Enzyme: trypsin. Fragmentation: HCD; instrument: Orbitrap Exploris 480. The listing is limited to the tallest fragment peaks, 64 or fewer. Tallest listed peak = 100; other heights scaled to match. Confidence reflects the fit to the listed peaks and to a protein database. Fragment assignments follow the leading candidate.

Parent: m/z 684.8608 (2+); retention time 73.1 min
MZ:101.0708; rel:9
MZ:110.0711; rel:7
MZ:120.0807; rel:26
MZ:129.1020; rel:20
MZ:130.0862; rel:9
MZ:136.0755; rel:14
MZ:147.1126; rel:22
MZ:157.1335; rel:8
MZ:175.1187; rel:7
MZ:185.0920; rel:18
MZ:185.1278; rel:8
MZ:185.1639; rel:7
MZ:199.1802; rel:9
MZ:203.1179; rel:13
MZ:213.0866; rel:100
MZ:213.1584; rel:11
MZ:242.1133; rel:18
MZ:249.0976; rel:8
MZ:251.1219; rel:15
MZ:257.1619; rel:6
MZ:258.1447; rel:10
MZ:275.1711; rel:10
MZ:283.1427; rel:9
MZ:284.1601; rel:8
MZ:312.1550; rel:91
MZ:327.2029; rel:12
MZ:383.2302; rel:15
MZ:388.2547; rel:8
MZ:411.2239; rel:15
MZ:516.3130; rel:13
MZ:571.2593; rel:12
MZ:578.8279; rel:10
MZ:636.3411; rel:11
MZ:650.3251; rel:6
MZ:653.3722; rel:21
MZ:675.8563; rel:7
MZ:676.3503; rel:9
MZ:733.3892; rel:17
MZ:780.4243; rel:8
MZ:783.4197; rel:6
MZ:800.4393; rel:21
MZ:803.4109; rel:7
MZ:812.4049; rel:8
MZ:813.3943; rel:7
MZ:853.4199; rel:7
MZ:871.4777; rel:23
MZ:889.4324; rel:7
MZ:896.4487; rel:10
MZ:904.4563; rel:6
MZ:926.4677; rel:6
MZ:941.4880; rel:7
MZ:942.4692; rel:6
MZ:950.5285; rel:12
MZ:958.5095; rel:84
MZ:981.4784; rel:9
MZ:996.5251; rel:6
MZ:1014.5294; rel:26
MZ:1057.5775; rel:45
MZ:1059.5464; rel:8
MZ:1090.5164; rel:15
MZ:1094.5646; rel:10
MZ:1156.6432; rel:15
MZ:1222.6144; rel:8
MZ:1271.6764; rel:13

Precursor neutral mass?
1367.707 Da, calculated as (m/z − 1.00728) × 2.

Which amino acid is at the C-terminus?
Lysine, symbol K.

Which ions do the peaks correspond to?
147.1126: y1+, 275.1711: y2+, 388.2547: y3+, 516.3130: y4+, 653.3722: y5+, 800.4393: y6+, 871.4777: y7+, 958.5095: y8+, 1057.5775: y9+, 1156.6432: y10+, 578.8279: y10++, 1271.6764: y11+, 636.3411: y11++, 213.0866: b2+, 312.1550: b3+, 411.2239: b4+, 853.4199: b8+, 981.4784: b9+, 1094.5646: b10+, 1222.6144: b11+, 129.1020: y1-H2O+, 130.0862: y1-NH3+, 257.1619: y2-H2O+, 258.1447: y2-NH3+, 783.4197: y6-NH3+, 941.4880: y8-NH3+, 185.0920: a2+, 284.1601: a3+, 383.2302: a4+, 675.8563: prec-H2O++, 676.3503: prec-NH3++, 101.0708: Imm-Q, 110.0711: Imm-H, 120.0807: Imm-F

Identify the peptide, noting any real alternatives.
{"PDVVSAFHQLQK": "90%"}

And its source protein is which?
DUF349 domain-containing protein (GKD68_25505, A0A7K0I5U8, Parabacteroides distasonis), residues 1 to 12 (other genes whose proteins hold it: 6).

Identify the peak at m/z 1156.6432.
The signal at m/z 1156.6432 corresponds to y10+, namely the last 10 residues (VVSAFHQLQK), charge 1+.